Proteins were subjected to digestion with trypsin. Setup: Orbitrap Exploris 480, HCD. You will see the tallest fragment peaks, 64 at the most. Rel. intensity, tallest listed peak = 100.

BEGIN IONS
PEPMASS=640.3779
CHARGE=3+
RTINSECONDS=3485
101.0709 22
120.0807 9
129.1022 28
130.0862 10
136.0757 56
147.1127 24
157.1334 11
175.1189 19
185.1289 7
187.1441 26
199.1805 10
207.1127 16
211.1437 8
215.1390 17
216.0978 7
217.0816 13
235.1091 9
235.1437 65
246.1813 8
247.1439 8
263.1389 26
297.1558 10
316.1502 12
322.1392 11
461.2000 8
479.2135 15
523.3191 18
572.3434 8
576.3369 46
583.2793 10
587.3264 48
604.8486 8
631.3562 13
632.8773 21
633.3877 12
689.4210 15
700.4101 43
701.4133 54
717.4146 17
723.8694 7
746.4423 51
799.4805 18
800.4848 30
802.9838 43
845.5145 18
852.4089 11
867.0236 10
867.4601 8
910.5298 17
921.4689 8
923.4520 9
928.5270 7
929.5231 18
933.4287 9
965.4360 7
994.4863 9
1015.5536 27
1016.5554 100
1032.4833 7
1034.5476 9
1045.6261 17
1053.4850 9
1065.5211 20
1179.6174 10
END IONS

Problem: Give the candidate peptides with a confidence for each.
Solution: VSQLNLLPQGKPEALRR
Confidence: very strong

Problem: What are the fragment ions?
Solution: 746.44: y13++, 576.34: y10++, 802.98: y14++, 101.07: Q immonium, 632.88: y11++, 175.12: y1, 910.53: y16++, 689.42: y12++, 297.16: b3-H2O
Probably co-isolated: AYSLKEAASLVK, 2+, precursor 640.37. Ions: 147.11: y1, 235.11: b2, 246.18: y2, 322.14: b3, 717.41: y7, 845.51: y8, 921.47: b9, 1034.55: b10, 1045.63: y10